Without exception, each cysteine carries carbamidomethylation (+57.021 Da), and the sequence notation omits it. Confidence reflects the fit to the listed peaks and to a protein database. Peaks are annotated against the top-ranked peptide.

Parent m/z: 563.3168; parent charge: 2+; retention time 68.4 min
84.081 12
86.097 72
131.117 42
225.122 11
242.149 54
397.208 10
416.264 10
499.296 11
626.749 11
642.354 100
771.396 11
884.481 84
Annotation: imm(L/I) at 86.097, b2-NH3 at 225.122, b2 at 242.149, int(PEAV) at 397.208, y4 at 416.264, y6 at 642.354, y7 at 771.396, y8 at 884.481
Best candidate: LQLEPEAVAR 90%
Modified residues: none
Calculated monoisotopic mass: 1124.6190 Da
Precursor error: +0.1 ppm
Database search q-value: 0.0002
Protein: SPOC domain-containing protein (CHLRE_03g155850v5, A0A2K3DW05)
Protein positions: 471-480
Protein's organism: Chlamydomonas reinhardtii
Observed mass: 1124.619 Da
Stretches of unproven order: L1-Q2, P5-E6, A7-R10

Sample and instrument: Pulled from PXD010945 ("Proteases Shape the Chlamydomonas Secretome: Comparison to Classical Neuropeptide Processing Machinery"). The sample originates from Chlamydomonas reinhardtii. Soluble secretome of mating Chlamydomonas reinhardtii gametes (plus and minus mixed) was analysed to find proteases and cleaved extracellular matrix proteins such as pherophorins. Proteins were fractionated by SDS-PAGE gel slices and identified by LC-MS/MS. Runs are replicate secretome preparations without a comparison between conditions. Experimental condition: material: soluble secretome of mating gametes; extract: SDS-PAGE gel slice, tryptic digest. Proteolysis: trypsin. Which instrument? Orbitrap Fusion.